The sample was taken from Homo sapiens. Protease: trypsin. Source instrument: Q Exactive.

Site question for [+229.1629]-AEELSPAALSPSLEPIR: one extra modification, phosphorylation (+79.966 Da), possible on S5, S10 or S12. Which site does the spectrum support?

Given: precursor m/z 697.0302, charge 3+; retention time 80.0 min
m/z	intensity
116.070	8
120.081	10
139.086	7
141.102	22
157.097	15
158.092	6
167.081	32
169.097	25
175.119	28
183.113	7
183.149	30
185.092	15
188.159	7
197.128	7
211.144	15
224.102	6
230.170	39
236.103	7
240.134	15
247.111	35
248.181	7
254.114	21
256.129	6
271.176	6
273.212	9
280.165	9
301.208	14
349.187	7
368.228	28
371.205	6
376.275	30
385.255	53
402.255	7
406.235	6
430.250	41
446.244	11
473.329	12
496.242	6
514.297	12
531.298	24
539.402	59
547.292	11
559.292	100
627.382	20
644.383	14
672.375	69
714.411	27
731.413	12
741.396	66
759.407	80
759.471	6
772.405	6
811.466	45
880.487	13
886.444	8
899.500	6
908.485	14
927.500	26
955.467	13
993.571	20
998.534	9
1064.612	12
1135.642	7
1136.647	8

Supporting ion data: y7²⁺ at 406.235, y6 at 714.411 and y7 at 811.466. Fit: S10, not S12. What is seen for b5 at 759.407, b7 at 927.500 and b8 at 998.534 fits S10 and does not fit S5. The modification sits at S10, so the peptide is [+229.1629]-AEELSPAALS[+79.9663]PSLEPIR.

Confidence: high
Peaks accounted for: 141.102 is internal PA-CO; 157.097 is internal SP-CO; 158.092 is y1-NH3; 167.081 is internal SP-H2O; 169.097 is internal PA; 175.119 is y1; 183.149 is internal PI-CO; 185.092 is internal SP; 211.144 is internal PI; 230.170 is tag ion; 240.134 is internal PAA; 256.129 is internal SPA; 271.176 is y2-NH3; 273.212 is a1; 301.208 is b1; 368.228 is y3-NH3; 385.255 is y3; 402.255 is a2; 406.235 is y7²⁺; 430.250 is b2; 514.297 is y4; 531.298 is a3; 559.292 is b3; 627.382 is y5; 644.383 is a4; 672.375 is b4; 714.411 is y6; 731.413 is a5; 741.396 is b5-H2O; 759.407 is b5; 811.466 is y7; 880.487 is y8-H3PO4; 899.500 is a7; 927.500 is b7; 993.571 is y9-H3PO4; 998.534 is b8; 1064.612 is y10-H3PO4; 1135.642 is y11-H3PO4; 1136.647 is y11-H3PO4+i